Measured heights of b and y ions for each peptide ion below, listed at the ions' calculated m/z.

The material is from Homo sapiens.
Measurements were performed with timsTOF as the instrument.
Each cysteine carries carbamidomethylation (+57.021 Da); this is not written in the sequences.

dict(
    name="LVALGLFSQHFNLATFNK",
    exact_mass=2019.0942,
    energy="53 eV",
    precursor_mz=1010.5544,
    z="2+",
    ms2=[(261.156, 79.5, "y2+"), (284.197, 100.0, "b3+"), (408.224, 84.1, "y3+"), (454.302, 54.5, "b5+"), (509.272, 15.9, "y4+"), (567.386, 93.2, "b6+"), (580.309, 68.2, "y5+"), (693.393, 68.2, "y6+"), (801.487, 62.5, "b8+"), (807.436, 36.4, "y7+"), (954.504, 67.0, "y8+"), (1091.563, 60.2, "y9+"), (1213.673, 10.2, "b11+"), (1306.654, 71.6, "y11+"), (1623.828, 10.2, "y14+")]
)

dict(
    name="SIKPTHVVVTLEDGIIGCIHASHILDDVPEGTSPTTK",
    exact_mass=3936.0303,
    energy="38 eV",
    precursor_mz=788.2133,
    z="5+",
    ms2=[(382.227, 57.5, "b7++"), (446.261, 50.0, "y4+"), (459.232, 99.4, "y9++"), (481.295, 42.5, "b9++"), (527.319, 27.6, "b5+"), (531.819, 48.9, "b10++"), (533.293, 50.6, "y5+"), (634.341, 15.5, "y6+"), (652.882, 43.7, "b12++"), (664.378, 37.9, "b6+"), (691.362, 67.2, "y7+"), (710.396, 100.0, "b13++"), (738.906, 50.0, "b14++"), (763.446, 33.3, "b7+"), (795.448, 31.0, "b15++"), (820.405, 39.1, "y8+"), (862.515, 13.8, "b8+"), (917.457, 85.1, "y9+"), (961.583, 36.2, "b9+"), (1016.526, 50.0, "y10+"), (1062.631, 19.0, "b10+"), (1118.039, 36.8, "y21++"), (1174.581, 35.6, "y22++"), (1231.123, 36.8, "y23++"), (1359.664, 26.4, "y13+")]
)

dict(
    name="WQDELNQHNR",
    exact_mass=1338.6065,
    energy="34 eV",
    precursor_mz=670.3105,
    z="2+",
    ms2=[(426.221, 65.5, "y3+"), (668.322, 24.1, "y5+"), (672.299, 46.0, "b5+"), (781.406, 74.7, "y6+"), (786.342, 58.6, "b6+"), (910.449, 100.0, "y7+"), (1025.476, 59.8, "y8+"), (1153.534, 65.5, "y9+")]
)

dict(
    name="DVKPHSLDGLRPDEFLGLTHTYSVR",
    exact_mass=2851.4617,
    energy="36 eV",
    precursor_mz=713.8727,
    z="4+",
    ms2=[(215.103, 52.5, "b2+"), (361.219, 42.4, "y3+"), (381.698, 51.9, "y6++"), (432.222, 50.0, "y7++"), (440.250, 37.4, "b4+"), (475.241, 73.4, "b9++"), (517.275, 32.9, "y9++"), (524.283, 48.7, "y4+"), (625.330, 100.0, "y5+"), (664.341, 68.4, "b6+"), (711.872, 45.6, "y12++"), (715.873, 16.5, "b13++"), (762.389, 51.3, "y6+"), (780.394, 63.9, "b14++"), (817.912, 37.4, "y14++"), (863.437, 35.4, "y7+"), (892.452, 32.3, "b8+"), (938.981, 41.1, "b17++"), (949.474, 70.3, "b9+"), (976.521, 14.6, "y8+"), (981.016, 46.2, "y17++"), (995.523, 44.3, "b18++"), (1033.542, 31.0, "y9+"), (1046.047, 19.6, "b19++"), (1062.558, 48.1, "b10+"), (1095.071, 51.9, "y19++"), (1138.587, 47.5, "y20++"), (1207.117, 40.5, "y21++")]
)

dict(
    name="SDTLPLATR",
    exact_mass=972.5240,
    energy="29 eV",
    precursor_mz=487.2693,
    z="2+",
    ms2=[(203.066, 22.4, "b2+"), (276.167, 3.5, "y2+"), (304.114, 22.4, "b3+"), (347.204, 23.3, "y3+"), (417.198, 10.5, "b4+"), (460.288, 25.1, "y4+"), (514.251, 18.9, "b5+"), (557.341, 100.0, "y5+"), (670.425, 22.5, "y6+"), (771.472, 30.7, "y7+"), (799.420, 13.1, "b8+"), (886.499, 8.1, "y8+")]
)